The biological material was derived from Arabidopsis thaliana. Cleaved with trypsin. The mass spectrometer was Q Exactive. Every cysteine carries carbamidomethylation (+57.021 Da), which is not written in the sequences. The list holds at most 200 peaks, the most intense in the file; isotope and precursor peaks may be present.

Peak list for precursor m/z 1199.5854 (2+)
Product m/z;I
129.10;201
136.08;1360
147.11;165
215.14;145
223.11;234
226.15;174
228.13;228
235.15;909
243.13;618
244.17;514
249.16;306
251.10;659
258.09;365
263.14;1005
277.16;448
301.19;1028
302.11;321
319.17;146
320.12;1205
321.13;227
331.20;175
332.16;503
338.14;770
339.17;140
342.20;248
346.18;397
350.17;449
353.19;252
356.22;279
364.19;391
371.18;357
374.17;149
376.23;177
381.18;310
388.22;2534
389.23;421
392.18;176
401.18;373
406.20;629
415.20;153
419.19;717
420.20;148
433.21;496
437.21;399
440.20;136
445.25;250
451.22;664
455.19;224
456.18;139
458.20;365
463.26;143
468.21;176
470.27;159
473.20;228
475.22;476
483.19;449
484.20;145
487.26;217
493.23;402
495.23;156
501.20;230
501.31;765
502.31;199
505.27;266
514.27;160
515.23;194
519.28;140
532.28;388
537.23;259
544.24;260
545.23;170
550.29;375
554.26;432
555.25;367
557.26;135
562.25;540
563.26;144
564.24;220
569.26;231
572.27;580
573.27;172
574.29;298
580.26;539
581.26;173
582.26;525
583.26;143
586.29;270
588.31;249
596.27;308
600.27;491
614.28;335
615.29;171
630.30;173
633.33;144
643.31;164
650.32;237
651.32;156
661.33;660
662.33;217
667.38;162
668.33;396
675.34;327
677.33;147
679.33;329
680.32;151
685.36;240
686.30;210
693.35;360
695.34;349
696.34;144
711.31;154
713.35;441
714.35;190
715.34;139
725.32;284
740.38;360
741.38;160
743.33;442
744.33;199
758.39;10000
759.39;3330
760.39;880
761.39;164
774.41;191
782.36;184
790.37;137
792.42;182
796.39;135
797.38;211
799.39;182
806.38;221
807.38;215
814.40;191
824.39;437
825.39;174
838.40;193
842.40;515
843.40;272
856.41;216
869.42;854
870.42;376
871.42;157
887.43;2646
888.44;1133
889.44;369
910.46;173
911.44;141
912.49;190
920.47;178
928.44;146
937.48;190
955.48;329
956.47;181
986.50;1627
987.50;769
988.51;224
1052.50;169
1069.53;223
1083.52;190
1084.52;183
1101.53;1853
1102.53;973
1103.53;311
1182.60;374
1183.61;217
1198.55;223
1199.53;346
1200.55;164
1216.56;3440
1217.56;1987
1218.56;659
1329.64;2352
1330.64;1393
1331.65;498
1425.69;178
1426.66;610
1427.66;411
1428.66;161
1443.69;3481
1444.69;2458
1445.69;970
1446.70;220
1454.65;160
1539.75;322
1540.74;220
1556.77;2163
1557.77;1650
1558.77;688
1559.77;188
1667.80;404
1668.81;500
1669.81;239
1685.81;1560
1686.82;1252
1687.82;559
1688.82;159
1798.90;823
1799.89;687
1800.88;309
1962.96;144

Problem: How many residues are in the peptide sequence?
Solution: A total of 21 residues.

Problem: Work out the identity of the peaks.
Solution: y1 = 147.11; y2 = 244.17; y3 = 301.19; y4 = 388.22; y5 = 501.31; y6 = 661.33; y7 = 758.39; y8 = 887.43; y9 = 986.50; y10 = 1101.53; y11 = 1216.56; y12 = 1329.64; y13 = 1443.69; y14 = 1556.77; y15 = 1685.81; y16 = 1798.90; b2 = 263.14; b3 = 350.17; b4 = 437.21; b5 = 600.27; b6 = 713.35; b7 = 842.40; b8 = 955.48; b9 = 1069.53; b10 = 1182.60; y1-H2O = 129.10; y2-H2O = 226.15; y7-H2O = 740.38; y8-H2O = 869.42; y10-H2O = 1083.52; y13-NH3 = 1426.66; y14-NH3 = 1539.75; y15-H2O = 1667.80; b3-H2O = 332.16; b4-H2O = 419.19; b5-H2O = 582.26; b6-H2O = 695.34; b7-H2O = 824.39; b8-H2O = 937.48; b9-NH3 = 1052.50; a2 = 235.15; a5 = 572.27; a6 = 685.36; a7 = 814.40; LE-CO internal = 215.14; YS-CO internal = 223.11; LN internal = 228.13; LE internal = 243.13; YL-CO internal = 249.16; YS internal = 251.10; PC internal = 258.09; YL internal = 277.16; YSS-H2O internal = 320.12; YSS internal = 338.14; SYL-H2O internal = 346.18; LEL internal = 356.22; SYL internal = 364.19; PCI internal = 371.18; YLE internal = 406.20; SSYL internal = 451.22; SYLE internal = 493.23; YSSY internal = 501.20; PCISG internal = 515.23; YLEL internal = 519.28; imm(Y) = 136.08; YSS-H2O internal isotope = 321.13; y4 isotope = 389.23; b4-H2O isotope = 420.20; y5 isotope = 502.31; a5 isotope = 573.27; b5-H2O isotope = 583.26; y6 isotope = 662.33; b6 isotope = 714.35; y7-H2O isotope = 741.38; y7 isotope = 759.39; y7 2nd isotope = 760.39; y7 3rd isotope = 761.39; b7-H2O isotope = 825.39; b7 isotope = 843.40; y8-H2O isotope = 870.42; y8-H2O 2nd isotope = 871.42; y8 isotope = 888.44; y8 2nd isotope = 889.44; y9 isotope = 987.50; y9 2nd isotope = 988.51; y10-H2O isotope = 1084.52; y10 isotope = 1102.53; y10 2nd isotope = 1103.53; b10 isotope = 1183.61; y11 isotope = 1217.56; y11 2nd isotope = 1218.56; y12 isotope = 1330.64; y12 2nd isotope = 1331.65; y13-NH3 isotope = 1427.66; y13-NH3 2nd isotope = 1428.66; y13 isotope = 1444.69; y13 2nd isotope = 1445.69; y14-NH3 isotope = 1540.74; y14 isotope = 1557.77; y14 2nd isotope = 1558.77; y14 3rd isotope = 1559.77; y15-H2O isotope = 1668.81; y15-H2O 2nd isotope = 1669.81; y15 isotope = 1686.82; y15 2nd isotope = 1687.82; y15 3rd isotope = 1688.82; y16 isotope = 1799.89

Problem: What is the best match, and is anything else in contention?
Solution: VYSSYLELNLDDVEPCISGPK
Match confidence: confident

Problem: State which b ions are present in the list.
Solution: b2, b3, b4, b5, b6, b7, b8, b9 and b10.

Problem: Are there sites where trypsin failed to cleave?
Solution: No site was missed.